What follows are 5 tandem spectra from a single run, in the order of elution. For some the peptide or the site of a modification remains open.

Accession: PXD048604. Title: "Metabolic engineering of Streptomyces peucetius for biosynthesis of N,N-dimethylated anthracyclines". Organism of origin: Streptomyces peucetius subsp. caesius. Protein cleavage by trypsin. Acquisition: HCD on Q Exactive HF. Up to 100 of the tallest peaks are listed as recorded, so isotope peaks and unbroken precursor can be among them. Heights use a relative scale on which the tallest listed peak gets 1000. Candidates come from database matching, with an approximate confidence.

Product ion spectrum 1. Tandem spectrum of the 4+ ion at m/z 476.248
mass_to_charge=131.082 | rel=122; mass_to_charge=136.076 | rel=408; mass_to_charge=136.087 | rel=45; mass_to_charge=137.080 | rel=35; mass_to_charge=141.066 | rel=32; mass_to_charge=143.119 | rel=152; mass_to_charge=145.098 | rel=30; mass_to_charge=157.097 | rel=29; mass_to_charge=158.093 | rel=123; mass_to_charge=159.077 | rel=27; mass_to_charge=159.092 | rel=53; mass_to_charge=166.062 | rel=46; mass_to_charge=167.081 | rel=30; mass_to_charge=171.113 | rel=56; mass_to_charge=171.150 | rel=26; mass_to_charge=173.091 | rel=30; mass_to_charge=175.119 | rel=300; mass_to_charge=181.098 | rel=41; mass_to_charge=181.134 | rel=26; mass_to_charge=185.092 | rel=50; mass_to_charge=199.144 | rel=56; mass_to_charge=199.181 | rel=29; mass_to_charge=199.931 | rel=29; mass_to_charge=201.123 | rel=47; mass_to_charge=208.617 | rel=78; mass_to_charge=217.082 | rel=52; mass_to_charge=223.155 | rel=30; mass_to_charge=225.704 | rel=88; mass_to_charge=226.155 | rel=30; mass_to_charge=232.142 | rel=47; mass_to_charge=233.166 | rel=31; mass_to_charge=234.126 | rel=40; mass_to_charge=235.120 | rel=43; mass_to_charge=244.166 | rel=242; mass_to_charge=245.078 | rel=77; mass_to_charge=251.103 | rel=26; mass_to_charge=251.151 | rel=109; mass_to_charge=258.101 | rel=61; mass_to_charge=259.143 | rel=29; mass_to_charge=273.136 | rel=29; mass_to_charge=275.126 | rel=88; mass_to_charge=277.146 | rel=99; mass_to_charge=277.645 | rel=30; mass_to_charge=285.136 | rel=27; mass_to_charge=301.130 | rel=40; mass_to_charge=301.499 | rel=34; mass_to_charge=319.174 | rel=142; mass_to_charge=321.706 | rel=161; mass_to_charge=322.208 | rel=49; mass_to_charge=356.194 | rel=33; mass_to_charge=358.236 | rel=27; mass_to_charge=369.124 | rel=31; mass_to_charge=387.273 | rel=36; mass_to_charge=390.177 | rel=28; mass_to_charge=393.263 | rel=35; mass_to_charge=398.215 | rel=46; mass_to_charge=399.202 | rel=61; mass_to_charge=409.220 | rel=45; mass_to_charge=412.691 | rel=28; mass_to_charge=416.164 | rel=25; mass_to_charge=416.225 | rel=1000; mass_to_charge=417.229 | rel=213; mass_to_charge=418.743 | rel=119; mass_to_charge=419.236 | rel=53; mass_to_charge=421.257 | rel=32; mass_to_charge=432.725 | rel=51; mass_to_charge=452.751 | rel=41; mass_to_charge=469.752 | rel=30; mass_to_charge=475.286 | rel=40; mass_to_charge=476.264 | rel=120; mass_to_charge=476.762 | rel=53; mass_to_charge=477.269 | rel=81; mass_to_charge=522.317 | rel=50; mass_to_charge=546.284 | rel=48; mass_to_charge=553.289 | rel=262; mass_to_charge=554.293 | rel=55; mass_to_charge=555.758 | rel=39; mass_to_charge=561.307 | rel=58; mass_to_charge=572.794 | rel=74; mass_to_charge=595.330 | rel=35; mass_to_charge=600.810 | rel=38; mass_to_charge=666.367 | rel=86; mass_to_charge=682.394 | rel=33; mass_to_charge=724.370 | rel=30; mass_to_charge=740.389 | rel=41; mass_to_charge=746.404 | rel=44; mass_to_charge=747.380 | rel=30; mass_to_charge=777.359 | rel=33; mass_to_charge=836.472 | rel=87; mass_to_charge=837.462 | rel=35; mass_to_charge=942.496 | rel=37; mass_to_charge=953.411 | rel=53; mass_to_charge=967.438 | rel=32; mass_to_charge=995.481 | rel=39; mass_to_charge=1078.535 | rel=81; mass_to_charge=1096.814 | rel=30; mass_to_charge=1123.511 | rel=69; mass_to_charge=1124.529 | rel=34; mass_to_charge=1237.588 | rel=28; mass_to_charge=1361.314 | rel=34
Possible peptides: {"(cam)-TLHHYDEIGLLHPSGR": "fairly high"}
Theoretical neutral mass: 1900.9544 Da
Matched peaks: 416.225 [y4], 136.076 [Imm-Y], 175.119 [y1], 553.289 [y5], 244.166 [a2], 417.229 [y4 iso1], 143.119 [IG-CO internal], 319.174 [y3], 158.093 [y1-NH3], 131.082 [a1], 418.743 [y8^2], 251.151 [LH internal], 277.146 [y5^2], 275.126 [HH internal], 836.472 [y8], 666.367 [y6], 208.617 [y4^2], 245.078 [DE internal], 1123.511 [b9], 399.202 [y4-NH3], 171.113 [IG internal], 554.293 [y5 iso1], 953.411 [b7], 217.082 [DE-CO internal], 185.092 [PS internal], 546.284 [b4], 232.142 [y2], 398.215 [y4-H2O], 409.220 [b3], 235.120 [HP internal], 301.130 [HY internal], 137.080 [Imm-Y iso1], 421.257 [GLLH internal], 167.081 [PS-H2O internal], 747.380 [y13^2], 223.155 [LH-CO internal], 277.645 [y5^2 iso1], 157.097 [PS-CO internal], 273.136 [HY-CO internal], 412.691 [b6^2], 159.077 [b1]

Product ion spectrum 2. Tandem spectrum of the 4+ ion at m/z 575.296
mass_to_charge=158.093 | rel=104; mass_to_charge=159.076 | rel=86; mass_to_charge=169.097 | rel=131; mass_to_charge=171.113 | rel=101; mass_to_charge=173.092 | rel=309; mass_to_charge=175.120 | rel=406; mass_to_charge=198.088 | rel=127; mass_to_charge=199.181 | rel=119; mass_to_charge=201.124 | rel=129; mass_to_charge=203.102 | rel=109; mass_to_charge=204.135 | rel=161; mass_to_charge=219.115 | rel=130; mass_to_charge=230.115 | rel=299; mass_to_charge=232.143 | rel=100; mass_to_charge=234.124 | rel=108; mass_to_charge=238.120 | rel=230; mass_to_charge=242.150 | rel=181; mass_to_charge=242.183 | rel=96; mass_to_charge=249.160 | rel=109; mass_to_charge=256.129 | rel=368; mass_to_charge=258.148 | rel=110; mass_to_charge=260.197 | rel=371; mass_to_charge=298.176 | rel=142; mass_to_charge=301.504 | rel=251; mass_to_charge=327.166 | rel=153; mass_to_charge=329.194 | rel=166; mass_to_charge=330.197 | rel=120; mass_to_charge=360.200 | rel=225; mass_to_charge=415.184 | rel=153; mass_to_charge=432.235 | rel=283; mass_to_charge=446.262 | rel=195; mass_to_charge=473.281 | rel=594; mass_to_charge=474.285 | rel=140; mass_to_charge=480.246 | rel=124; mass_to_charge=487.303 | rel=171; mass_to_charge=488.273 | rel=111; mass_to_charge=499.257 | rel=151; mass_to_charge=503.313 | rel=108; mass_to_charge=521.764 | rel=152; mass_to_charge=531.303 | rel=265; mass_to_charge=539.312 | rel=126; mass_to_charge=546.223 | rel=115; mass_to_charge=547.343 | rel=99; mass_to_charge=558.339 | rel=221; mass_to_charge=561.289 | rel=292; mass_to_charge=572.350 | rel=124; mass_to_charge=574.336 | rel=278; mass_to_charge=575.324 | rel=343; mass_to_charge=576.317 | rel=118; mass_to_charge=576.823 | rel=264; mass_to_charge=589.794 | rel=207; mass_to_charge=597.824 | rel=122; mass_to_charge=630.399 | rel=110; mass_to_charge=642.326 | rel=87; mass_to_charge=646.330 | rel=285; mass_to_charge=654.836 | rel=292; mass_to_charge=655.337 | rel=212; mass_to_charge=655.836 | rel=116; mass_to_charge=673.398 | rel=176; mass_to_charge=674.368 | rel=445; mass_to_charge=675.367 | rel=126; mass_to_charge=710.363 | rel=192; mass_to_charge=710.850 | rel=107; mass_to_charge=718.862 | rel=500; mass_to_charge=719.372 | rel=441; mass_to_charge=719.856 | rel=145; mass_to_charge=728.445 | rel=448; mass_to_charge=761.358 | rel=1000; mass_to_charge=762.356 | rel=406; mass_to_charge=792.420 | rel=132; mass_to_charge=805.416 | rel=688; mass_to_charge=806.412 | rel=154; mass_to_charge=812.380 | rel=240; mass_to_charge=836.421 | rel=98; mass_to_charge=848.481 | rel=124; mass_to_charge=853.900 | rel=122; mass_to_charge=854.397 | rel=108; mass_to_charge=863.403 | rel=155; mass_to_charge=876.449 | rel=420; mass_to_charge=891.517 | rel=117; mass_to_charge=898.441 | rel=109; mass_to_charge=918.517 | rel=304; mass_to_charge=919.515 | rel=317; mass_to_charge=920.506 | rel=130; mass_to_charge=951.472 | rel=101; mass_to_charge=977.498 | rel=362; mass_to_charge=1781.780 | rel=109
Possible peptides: {"RAFGVDDVQNSRYDTVIQGR selected as M+2": "high"}
Theoretical neutral mass: 2295.1356 Da
Matched peaks: 761.358 [b7], 473.281 [y4], 718.862 [y12^2], 175.120 [y1], 762.356 [b7 iso1], 654.836 [y11^2], 646.330 [b6], 432.235 [b4], 531.303 [b5], 812.380 [b14^2], 360.200 [y3], 655.337 [y11^2 iso1], 710.363 [y12-NH3^2], 673.398 [y6], 474.285 [y4 iso1], 572.350 [y5], 597.824 [y10^2], 853.900 [b15-H2O^2], 655.836 [y11^2 iso2], 854.397 [b15-H2O^2 iso1], 158.093 [y1-NH3], 232.143 [y2]

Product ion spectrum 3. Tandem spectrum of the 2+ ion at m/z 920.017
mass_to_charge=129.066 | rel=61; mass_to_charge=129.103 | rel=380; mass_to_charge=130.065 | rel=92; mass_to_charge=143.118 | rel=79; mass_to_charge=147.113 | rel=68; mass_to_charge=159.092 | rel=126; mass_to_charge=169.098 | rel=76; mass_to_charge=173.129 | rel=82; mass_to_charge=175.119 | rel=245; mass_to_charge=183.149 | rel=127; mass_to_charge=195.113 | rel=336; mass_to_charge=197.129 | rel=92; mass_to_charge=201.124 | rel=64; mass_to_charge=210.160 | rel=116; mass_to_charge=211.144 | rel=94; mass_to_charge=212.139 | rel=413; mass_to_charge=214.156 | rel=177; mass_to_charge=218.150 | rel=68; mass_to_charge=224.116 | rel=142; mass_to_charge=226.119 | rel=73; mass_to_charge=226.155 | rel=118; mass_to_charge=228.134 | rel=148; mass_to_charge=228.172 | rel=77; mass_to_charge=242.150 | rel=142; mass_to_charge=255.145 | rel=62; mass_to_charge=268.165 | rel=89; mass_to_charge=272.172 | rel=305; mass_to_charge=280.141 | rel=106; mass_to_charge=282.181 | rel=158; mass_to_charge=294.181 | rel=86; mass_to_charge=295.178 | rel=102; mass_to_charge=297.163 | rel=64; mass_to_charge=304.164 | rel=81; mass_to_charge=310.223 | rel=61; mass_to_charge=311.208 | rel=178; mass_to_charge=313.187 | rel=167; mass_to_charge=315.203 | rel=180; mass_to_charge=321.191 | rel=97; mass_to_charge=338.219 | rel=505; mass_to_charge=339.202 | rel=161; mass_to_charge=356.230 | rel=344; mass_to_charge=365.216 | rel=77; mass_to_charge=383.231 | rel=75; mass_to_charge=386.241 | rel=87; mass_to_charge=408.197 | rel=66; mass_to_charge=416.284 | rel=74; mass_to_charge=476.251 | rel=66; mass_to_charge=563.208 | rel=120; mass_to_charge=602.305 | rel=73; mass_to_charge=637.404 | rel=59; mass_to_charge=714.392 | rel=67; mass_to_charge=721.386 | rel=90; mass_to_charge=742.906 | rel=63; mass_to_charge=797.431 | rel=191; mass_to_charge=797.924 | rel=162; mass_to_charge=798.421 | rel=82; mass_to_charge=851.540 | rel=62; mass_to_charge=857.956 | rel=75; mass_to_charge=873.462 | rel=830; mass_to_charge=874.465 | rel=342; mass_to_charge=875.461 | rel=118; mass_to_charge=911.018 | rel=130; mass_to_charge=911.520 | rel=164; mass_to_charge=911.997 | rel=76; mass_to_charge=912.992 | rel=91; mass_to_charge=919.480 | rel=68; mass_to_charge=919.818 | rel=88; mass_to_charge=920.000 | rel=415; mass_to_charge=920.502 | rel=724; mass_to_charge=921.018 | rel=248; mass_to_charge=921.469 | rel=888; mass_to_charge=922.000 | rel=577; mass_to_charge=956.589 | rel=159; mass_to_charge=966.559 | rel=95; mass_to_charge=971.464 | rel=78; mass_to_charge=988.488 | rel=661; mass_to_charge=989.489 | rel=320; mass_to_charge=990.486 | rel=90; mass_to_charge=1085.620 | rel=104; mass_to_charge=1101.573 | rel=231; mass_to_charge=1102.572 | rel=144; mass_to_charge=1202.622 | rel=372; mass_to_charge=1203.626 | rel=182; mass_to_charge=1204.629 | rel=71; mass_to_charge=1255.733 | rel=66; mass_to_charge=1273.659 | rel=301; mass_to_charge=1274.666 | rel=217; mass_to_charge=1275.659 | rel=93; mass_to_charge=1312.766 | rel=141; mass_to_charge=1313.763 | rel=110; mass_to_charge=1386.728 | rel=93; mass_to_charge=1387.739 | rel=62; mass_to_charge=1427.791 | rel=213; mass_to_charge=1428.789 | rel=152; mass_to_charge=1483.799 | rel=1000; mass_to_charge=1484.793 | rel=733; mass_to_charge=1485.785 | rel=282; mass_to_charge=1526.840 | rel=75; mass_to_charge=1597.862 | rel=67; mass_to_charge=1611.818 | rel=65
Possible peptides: {"KVQPLATLN(deam)GTLC(cam)AVPR": "high"}
Theoretical neutral mass: 1838.0084 Da; Taxon: Streptomyces peucetius
Matched peaks: 1483.799 [y14], 873.462 [y8], 1484.793 [y14 iso1], 988.488 [y9], 338.219 [b3-H2O], 1202.622 [y11], 356.230 [b3], 874.465 [y8 iso1], 989.489 [y9 iso1], 272.172 [y2], 1273.659 [y12], 1485.785 [y14 iso2], 175.119 [y1], 1101.573 [y10], 1274.666 [y12 iso1], 797.431 [y15-H2O^2], 1203.626 [y11 iso1], 911.520 [prec-H2O^2 iso1], 339.202 [b3-NH3], 282.181 [PLA internal], 228.134 [VQ internal], 1102.572 [y10 iso1], 911.018 [prec-H2O^2], 875.461 [y8 iso2], 210.160 [b2-H2O], 966.559 [b9], 211.144 [b2-NH3], 1386.728 [y13], 1275.659 [y12 iso2], 197.129 [VP internal], 990.486 [y9 iso2], 268.165 [AVP internal], 971.464 [y9-NH3], 228.172 [b2], 383.231 [PLAT internal], 226.119 [QP internal], 602.305 [y5], 1204.629 [y11 iso2], 255.145 [y2-NH3], 1387.739 [y13 iso1], 851.540 [b8], 637.404 [b6]

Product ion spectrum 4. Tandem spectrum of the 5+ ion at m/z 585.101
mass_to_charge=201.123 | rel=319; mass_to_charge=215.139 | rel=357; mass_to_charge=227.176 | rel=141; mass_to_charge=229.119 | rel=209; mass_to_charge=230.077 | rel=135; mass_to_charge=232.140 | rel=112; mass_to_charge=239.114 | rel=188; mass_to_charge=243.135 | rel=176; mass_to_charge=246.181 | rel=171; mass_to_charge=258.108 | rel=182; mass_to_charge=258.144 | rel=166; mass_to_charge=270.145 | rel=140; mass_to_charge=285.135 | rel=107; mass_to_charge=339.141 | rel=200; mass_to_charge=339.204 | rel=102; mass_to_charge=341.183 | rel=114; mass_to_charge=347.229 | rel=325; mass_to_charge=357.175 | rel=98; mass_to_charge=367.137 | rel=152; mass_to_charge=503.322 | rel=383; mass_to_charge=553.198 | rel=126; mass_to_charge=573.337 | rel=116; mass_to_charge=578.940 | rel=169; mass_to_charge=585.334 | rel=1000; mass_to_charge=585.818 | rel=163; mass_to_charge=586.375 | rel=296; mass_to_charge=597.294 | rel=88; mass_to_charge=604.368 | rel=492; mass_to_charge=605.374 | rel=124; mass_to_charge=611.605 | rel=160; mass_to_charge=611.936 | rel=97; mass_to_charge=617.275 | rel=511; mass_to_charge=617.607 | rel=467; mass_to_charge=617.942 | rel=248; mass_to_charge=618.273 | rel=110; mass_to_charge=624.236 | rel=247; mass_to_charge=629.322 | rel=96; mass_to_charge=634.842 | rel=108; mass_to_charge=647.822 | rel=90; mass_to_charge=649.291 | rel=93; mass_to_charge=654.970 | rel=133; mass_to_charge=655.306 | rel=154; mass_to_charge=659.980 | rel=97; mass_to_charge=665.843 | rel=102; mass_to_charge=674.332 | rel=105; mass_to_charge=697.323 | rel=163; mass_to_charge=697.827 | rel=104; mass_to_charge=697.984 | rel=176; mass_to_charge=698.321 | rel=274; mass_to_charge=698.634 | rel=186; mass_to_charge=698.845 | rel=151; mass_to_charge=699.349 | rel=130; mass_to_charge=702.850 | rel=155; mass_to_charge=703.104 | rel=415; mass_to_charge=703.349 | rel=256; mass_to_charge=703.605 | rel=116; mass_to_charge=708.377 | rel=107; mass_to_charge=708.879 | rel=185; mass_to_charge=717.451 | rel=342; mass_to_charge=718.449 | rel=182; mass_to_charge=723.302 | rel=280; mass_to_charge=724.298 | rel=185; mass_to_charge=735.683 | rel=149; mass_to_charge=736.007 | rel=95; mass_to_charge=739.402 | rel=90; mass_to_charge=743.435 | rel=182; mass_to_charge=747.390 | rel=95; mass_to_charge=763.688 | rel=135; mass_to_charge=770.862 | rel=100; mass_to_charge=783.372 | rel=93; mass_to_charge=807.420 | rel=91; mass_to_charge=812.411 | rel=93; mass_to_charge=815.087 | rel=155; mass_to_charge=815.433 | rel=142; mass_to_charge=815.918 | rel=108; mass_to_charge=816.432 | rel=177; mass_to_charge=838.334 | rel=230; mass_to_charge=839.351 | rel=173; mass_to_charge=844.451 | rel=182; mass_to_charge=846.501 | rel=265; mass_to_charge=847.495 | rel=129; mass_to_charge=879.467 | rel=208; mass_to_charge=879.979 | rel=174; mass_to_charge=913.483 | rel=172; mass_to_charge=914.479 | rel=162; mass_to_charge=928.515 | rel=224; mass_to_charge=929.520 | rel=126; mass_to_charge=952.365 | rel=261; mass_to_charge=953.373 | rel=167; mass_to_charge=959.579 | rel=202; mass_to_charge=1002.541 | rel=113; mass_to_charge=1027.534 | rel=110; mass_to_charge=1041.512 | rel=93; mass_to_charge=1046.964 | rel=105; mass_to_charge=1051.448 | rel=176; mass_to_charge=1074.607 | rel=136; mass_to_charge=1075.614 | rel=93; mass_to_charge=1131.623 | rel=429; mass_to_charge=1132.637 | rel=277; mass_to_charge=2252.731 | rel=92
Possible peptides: {"IN(deam)GGHGEAVDNVKVDFHGDLELTGVTVK": "medium", "INGGHGEAVDN(deam)VKVDFHGDLELTGVTVK": "very low"}
Matched peaks for the leading candidate: 604.368 [y6], 1131.623 [y11], 503.322 [y5], 215.139 [y4-NH3^2], 717.451 [y7], 347.229 [y3], 201.123 [a2], 846.501 [y8], 229.119 [b2], 879.467 [y16^2], 959.579 [y9], 718.449 [y7 iso1], 258.108 [GEA internal], 246.181 [y2], 258.144 [a3], 655.306 [b19^3 iso1], 367.137 [N(deam)GGH internal], 735.683 [b21^3], 815.433 [y15^2], 1074.607 [y10], 230.077 [N(deam)GG internal], 654.970 [b19^3], 605.374 [y6 iso1], 634.842 [y12^2], 708.377 [y13^2], 357.175 [GEAV internal], 1075.614 [y10 iso1]

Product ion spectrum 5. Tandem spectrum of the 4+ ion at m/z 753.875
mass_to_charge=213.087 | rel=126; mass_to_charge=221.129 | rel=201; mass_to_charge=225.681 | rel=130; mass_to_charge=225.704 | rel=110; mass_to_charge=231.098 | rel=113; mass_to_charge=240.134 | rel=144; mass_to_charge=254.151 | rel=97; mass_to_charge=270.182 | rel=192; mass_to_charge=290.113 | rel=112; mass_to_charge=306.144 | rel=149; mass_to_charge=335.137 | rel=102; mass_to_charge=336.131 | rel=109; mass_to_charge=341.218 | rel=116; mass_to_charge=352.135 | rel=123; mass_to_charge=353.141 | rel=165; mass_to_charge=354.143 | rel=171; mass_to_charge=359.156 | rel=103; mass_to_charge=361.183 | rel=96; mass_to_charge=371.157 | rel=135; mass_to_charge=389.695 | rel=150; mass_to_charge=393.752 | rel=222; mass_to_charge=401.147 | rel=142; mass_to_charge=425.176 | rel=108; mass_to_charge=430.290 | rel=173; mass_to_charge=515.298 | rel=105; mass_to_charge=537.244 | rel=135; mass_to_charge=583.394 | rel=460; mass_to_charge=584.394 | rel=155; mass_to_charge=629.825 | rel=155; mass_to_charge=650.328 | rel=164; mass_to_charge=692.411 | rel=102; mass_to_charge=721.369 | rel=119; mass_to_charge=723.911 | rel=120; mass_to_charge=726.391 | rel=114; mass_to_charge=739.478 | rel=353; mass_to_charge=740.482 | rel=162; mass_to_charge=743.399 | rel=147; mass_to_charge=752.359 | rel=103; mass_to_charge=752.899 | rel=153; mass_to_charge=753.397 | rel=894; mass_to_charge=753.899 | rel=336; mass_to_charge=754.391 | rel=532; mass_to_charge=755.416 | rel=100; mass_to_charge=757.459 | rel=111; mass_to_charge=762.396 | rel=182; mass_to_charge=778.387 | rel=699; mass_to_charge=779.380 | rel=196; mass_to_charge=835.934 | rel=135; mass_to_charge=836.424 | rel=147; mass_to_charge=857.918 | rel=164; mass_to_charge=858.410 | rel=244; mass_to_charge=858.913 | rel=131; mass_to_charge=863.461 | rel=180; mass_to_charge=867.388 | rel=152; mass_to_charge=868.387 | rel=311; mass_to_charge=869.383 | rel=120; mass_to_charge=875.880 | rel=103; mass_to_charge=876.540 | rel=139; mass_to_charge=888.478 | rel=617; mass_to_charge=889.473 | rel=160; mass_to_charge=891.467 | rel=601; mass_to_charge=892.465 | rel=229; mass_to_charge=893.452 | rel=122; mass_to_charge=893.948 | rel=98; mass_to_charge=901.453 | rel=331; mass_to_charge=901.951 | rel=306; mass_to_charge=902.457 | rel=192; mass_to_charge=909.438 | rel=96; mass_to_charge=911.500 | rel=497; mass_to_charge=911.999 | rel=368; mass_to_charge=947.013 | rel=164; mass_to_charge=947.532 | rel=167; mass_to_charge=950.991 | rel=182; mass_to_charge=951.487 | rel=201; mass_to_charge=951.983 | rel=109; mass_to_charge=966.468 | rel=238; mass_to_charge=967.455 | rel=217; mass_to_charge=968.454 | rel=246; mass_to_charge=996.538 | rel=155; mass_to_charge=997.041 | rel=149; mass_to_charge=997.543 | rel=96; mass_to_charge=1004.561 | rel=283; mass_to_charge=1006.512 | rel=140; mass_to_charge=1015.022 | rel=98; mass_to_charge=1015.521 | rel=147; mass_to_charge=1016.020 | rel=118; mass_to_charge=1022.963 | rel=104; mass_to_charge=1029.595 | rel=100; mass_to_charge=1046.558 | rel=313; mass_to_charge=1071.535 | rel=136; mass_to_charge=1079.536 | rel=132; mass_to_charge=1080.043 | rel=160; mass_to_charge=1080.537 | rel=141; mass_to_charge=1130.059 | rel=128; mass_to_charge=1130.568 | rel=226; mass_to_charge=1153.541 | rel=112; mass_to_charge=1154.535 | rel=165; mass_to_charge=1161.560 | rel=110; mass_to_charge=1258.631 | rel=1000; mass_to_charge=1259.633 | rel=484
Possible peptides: {"GNYTFGLTEQVMFHEIDQDKIDRVR selected as M+1": "fairly high"}
Theoretical neutral mass: 3010.4607 Da; Taxon: Streptomyces peucetius
Matched peaks: 901.453 [y14^2], 901.951 [y14^2 iso1], 1130.568 [y18^2 iso1], 393.752 [y6^2], 951.487 [y15^2 iso1], 902.457 [y14^2 iso2], 762.396 [y12^2], 950.991 [y15^2], 430.290 [y3], 1080.043 [y17^2 iso1], 1015.521 [y16^2 iso1], 1080.537 [y17^2 iso2], 1006.512 [y16-NH3^2], 835.934 [y13^2], 1079.536 [y17^2], 1130.059 [y18^2], 1016.020 [y16^2 iso2], 951.983 [y15^2 iso2], 515.298 [y8^2], 335.137 [b3], 1029.595 [y8], 1015.022 [y16^2]